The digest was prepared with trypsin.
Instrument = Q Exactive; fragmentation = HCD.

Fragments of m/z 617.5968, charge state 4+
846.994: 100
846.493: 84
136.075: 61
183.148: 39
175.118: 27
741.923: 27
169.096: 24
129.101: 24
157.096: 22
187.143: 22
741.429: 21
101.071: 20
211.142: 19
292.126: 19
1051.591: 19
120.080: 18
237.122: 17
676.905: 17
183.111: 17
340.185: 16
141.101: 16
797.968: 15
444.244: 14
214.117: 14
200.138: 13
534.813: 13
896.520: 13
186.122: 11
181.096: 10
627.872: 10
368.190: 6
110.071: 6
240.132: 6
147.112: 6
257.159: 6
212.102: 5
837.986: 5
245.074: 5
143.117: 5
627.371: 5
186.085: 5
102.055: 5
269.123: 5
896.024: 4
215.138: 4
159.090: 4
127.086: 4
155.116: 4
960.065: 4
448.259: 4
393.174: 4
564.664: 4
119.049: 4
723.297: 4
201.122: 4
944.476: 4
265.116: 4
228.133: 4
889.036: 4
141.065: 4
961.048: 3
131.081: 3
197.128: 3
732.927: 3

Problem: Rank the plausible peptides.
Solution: VGGATYQVPIEVK(+57.02)PGRANTLALR, 0.90

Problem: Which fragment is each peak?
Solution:
| m/z | ion |
|---|---|
| 175.118 | y1 |
| 534.813 | y10²⁺ |
| 627.371 | y11²⁺ |
| 676.905 | y12²⁺ |
| 741.429 | y13²⁺ |
| 797.968 | y14²⁺ |
| 846.493 | y15²⁺ |
| 564.664 | y15³⁺ |
| 896.024 | y16²⁺ |
| 960.065 | y17²⁺ |
| 157.096 | b2 |
| 214.117 | b3 |
| 1051.591 | y10-NH3 |
| 837.986 | y15-NH3²⁺ |
| 368.190 | b5-H2O |
| 129.101 | a2 |
| 186.122 | a3 |
| 183.148 | int PI-CO |
| 186.085 | int AN |
| 187.143 | int TL-CO |
| 197.128 | int VP |
| 200.138 | int QV-CO |
| 211.142 | int PI |
| 215.138 | int TL |
| 228.133 | int QV |
| 237.122 | int TY-CO |
| 265.116 | int TY |
| 292.126 | int YQ |
| 340.185 | int PIE |
| 393.174 | int TYQ |
| 101.071 | immonium Q |
| 102.055 | immonium E |
| 136.075 | immonium Y |
| 846.994 | y15²⁺ isotope |

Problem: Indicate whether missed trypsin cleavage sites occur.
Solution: 1 skipped, after R16.

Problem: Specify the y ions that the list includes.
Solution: y1, y10, y11, y12, y13, y14, y15, y16 and y17.

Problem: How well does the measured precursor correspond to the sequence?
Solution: With a calculated m/z of 617.5999, the error comes to -5.1 ppm.